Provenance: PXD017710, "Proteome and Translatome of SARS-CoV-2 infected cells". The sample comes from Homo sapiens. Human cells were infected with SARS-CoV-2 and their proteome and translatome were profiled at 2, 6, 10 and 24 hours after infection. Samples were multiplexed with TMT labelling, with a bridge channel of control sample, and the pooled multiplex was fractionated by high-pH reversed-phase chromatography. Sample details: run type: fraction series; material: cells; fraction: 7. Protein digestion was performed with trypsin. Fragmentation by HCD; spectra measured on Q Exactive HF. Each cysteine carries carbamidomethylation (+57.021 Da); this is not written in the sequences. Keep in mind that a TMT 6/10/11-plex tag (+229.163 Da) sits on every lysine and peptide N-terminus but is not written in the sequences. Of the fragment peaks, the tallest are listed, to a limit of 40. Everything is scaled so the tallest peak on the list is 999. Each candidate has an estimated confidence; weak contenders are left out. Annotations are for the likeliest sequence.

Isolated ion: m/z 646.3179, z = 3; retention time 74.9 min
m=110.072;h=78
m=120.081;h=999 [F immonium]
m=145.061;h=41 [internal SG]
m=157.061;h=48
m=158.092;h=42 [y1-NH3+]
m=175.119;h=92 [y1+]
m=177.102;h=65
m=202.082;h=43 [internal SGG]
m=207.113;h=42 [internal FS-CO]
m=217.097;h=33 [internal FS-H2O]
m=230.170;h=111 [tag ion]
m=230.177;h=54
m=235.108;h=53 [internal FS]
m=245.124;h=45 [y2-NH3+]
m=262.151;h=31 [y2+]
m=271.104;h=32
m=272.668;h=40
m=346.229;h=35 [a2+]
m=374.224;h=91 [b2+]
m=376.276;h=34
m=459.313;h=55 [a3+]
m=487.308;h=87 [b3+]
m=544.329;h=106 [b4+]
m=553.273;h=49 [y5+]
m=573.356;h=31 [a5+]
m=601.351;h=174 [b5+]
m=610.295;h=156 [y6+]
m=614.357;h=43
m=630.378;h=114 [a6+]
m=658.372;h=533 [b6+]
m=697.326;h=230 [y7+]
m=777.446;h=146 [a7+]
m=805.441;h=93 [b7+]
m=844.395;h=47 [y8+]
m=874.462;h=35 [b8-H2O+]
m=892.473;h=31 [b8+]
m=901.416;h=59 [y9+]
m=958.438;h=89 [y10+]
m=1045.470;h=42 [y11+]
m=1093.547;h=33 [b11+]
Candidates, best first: {"GSLGGGFSSGGFSGGSFSR": "99%"}
PTMs: only the fixed ones | Calculated monoisotopic mass: 1935.9278 Da | Order not shown by the fragments: G1-S2, G15-F17